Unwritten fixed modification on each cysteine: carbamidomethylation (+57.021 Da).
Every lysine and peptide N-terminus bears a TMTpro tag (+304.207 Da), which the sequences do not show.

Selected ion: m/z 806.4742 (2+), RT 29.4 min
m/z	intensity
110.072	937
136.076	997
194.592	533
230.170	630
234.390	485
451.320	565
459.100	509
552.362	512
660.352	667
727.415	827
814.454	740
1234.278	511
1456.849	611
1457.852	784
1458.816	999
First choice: GIHDSFVTK
Confidence: confident, 98%
PTMs: only the fixed ones
Elemental formula: C61[13C]14H120N14[15N]4O20
Monoisotopic mass: 1610.9277 Da
Share of listed intensity explained: 35%
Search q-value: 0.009
Protein's organism: Mus musculus
Observed mass: 1610.934 Da
Matched peaks:
immonium H 110.072
y1 451.320
y2 552.362
b4 727.415
b5 814.454

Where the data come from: Origin (species): Mus musculus. Sample conditions: material: medial prefrontal cortex. The digestion used trypsin. The mass spectrometer was Orbitrap Fusion Lumos.